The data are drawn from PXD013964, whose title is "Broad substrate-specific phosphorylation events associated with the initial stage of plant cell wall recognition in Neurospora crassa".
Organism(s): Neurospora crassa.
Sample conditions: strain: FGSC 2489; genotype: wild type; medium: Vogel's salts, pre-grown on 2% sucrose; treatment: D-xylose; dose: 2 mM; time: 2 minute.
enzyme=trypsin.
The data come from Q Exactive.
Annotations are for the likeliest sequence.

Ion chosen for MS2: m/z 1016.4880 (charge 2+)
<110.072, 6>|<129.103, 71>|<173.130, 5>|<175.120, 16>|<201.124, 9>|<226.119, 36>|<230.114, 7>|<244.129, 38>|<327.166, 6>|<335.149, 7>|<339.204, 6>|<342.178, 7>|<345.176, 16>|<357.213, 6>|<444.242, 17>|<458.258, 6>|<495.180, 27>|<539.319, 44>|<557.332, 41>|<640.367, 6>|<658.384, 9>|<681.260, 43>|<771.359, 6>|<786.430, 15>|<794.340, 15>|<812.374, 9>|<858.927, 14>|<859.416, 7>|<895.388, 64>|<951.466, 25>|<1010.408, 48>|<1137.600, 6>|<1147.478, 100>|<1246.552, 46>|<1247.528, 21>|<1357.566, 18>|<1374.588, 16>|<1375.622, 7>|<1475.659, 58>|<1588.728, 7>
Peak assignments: y1 +R = 175.120, y2 +C[+57.0215] = 335.149, y3 +C[+57.0215] = 495.180, y4 +W = 681.260, y5 +I = 794.340, y6 +T = 895.388, y7 +D = 1010.408, y8 +H = 1147.478, y9 +V = 1246.552, y10 +Q = 1374.588, y11 +T = 1475.659, y12 +L = 1588.728, y13 2+ +K = 858.927, b2 +VT = 201.124, b4 +DK = 444.242, b5 +L = 557.332, b6 +T = 658.384, b7 +Q = 786.430, b10 +VHD = 1137.600, y10-NH3 = 1357.566, b5-H2O = 539.319, b6-H2O = 640.367, a2 = 173.130, internal TQ = 230.114, internal DK = 244.129, internal TDK-H2O = 327.166, internal TDK = 345.176, internal DKL = 357.213, internal TDKL = 458.258, immonium H = 110.072
Leading candidate: VTDKLTQVHDTIWC[+57.0215]C[+57.0215]R
Confidence in the match: firm, 99%
Molecular formula: C86H138N26O27S2
Calculated monoisotopic mass: 2030.9666 Da
Precursor mass error: -2.5 ppm
Explained intensity: 79%
Bonds covered: 14 of 15
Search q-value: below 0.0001
Organism: Neurospora crassa